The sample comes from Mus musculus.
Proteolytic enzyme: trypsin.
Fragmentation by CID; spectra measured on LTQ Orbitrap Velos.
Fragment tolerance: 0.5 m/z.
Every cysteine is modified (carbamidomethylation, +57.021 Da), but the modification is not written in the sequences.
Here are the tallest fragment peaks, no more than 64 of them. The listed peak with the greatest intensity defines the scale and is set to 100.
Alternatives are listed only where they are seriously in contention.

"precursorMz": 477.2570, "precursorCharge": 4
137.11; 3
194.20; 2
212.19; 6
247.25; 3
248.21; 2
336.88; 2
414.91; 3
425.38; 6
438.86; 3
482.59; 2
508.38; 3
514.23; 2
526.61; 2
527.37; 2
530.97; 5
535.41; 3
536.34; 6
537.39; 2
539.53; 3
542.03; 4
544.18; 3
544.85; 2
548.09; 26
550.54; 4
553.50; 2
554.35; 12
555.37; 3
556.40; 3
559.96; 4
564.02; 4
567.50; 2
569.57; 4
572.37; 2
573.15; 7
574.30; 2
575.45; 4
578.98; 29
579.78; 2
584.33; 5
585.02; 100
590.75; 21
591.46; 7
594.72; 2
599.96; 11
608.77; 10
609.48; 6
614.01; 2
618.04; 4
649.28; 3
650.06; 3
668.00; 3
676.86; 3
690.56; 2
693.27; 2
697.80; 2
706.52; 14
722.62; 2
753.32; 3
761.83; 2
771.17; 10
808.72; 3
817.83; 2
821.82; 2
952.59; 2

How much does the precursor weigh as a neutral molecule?
In daltons, 1904.999, from (m/z − 1.00728) × 4.

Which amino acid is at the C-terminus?
Lysine, i.e. K.

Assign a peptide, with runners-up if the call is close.
K(+8)QTENAR(+10)PSGEK(+8)ENVGK(+8)
Reliability: 0.99

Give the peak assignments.
* 212.19 = y2
* 425.38 = y4
* 554.35 = y5
* 438.86 = y8^2
* 530.97 = y10^2
* 706.52 = y13^2
* 771.17 = y14^2
* 548.09 = y15^3
* 590.75 = y16^3
* 608.77 = b11^2
* 585.02 = b16^3
* 247.25 = b2-H2O
* 599.96 = b11-H2O^2
* 555.37 = y5 iso1

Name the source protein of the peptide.
LIM domain and actin-binding protein 1 (Lima1, Q9ERG0), residues 633 to 649.

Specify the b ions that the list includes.
b11 and b16.

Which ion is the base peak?
What appears at m/z 585.02 is b16^3, namely the first 16 residues (KQTENARPSGEKENVG), charge 3+.

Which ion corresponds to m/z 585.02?
That's b16^3 at m/z 585.02, in other words the first 16 residues (KQTENARPSGEKENVG), charge 3+.